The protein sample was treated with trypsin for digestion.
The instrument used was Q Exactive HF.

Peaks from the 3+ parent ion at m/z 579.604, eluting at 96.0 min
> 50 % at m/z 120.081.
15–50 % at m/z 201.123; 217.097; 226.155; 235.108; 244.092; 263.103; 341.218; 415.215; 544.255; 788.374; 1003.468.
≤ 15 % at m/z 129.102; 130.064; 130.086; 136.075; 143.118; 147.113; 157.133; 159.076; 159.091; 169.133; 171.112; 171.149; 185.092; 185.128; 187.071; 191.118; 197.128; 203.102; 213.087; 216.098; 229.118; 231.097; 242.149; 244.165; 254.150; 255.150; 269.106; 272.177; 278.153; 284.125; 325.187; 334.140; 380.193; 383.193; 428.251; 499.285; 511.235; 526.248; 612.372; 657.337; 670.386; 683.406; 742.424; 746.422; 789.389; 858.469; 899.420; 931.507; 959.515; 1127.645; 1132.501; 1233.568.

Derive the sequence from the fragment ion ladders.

Charge 3+ and m/z 579.604 put the neutral mass of the precursor at 1735.790 Da.

y ions, from the C-terminus, starting at water plus a proton (19.018):
y1 147.113: +128.095 = K
y2 278.153: +131.040 = M
y3 415.215: +137.062 = H
y4 544.255: +129.040 = E
y5 657.337: +113.082 = L/I
y6 788.374: +131.037 = M
y8 1003.468: +215.094 = a gap that could be N + T, or Q + S
y9 1132.501: +129.033 = E
y10 1233.568: +101.067 = T
Subtract the last y ion from the whole peptide (MH+): 503.23 = a stretch of undetermined residues

Beginning at a proton (1.007), read the b ions from the N-terminus:
b2 263.103: +262.096 = a gap that could be D + F, or M + M
b3 334.140: +71.037 = A

Between the cleavages of b 334.140 and y 1233.568, by the precursor mass: 170.10 = a gap that could be A + V, or G + L/I

So far the sequence reads [262.096 Da]A[170.10 Da]TE[215.094 Da]MLEHMK, with masses in place of the unread parts. L = Leu or Ile.

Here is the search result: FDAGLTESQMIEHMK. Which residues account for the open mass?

FD accounts for the 262.096 gap (calc. 262.095).
GL accounts for the 170.10 gap (calc. 170.106).
SQ accounts for the 215.094 gap (calc. 215.091).
Total: 1735.791 Da calculated, 1735.790 Da from the precursor.

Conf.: high
Peak identities: 120.081 immonium F, 129.102 y1-H2O, 130.086 y1-NH3, 143.118 internal-GL-CO, 147.113 y1, 159.076 internal-DA-CO, 171.112 internal-GL, 187.071 internal-DA, 203.102 internal-TE-CO, 213.087 internal-TE-H2O, 216.098 internal-SQ, 231.097 internal-TE, 235.108 a2, 242.149 internal-AGL, 244.092 internal-DAG, 263.103 b2, 269.106 internal-HM, 278.153 y2, 334.140 b3, 380.193 internal-IEH, 415.215 y3, 511.235 internal-MIEH, 526.248 y4-H2O, 544.255 y4, 657.337 y5, 788.374 y6, 899.420 y7-NH3, 1003.468 y8, 1132.501 y9, 1233.568 y10
Apparently also in the isolation window: VPDAPKPSFLAIASPPK (3+, m/z 579.00): 197.128 b2, 244.165 y2, 341.218 y3, 383.193 b4, 428.251 y4, 499.285 y5, 612.372 y6, 683.406 y7, 1127.645 y11